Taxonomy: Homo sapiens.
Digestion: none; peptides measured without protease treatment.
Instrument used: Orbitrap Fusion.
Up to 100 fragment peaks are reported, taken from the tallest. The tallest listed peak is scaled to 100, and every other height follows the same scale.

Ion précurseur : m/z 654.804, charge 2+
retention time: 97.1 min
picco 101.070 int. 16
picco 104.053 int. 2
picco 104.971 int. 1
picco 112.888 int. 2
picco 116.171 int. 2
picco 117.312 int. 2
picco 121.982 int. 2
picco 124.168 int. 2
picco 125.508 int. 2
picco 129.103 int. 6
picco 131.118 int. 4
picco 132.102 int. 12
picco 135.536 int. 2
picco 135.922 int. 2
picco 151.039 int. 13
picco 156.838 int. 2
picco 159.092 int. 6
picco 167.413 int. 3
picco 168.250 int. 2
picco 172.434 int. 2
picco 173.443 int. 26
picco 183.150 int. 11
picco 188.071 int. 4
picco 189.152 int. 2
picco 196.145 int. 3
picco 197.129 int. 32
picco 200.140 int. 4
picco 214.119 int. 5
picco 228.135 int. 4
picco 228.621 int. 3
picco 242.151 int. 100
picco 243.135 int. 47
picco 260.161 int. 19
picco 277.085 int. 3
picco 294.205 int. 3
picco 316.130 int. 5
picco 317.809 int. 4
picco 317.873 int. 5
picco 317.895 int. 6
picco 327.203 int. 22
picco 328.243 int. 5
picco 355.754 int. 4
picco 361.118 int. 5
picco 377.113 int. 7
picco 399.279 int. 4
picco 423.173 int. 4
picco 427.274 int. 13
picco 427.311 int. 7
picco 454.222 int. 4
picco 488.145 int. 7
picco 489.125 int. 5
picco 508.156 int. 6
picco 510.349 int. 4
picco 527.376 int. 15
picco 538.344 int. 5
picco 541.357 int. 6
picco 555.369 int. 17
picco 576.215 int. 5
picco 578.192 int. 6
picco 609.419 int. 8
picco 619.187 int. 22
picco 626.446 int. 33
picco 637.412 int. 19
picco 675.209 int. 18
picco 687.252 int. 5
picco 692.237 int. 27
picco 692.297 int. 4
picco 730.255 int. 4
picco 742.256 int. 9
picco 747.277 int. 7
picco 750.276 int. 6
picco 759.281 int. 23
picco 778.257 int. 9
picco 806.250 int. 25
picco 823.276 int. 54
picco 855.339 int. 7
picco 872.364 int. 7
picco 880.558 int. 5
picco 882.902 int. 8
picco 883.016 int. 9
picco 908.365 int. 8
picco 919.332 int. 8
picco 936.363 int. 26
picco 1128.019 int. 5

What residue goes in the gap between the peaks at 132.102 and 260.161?
Here the gap is 128.059, a match for glutamine (Q) with its residue mass of 128.059.

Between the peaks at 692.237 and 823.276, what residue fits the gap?
Difference 131.039, in line with methionine (M) (residue mass 131.040).

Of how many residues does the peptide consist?
The peptide is 10 residues long.

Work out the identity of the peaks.
132.102 → y1
260.161 → y2
316.130 → b2
578.192 → b4
692.237 → b5
823.276 → b6
936.363 → b7
242.151 → y2-H2O
243.135 → y2-NH3
675.209 → b5-NH3
759.281 → b6-CH4SO
806.250 → b6-NH3
872.364 → b7-CH4SO
919.332 → b7-NH3
908.365 → a7
361.118 → internal DNM
377.113 → internal M(+15.99)DN
508.156 → internal M(+15.99)DNM
101.070 → imm(Q)
104.053 → imm(M)
159.092 → imm(W)

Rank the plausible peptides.
WEM(+15.99)DNMLIQI, 99%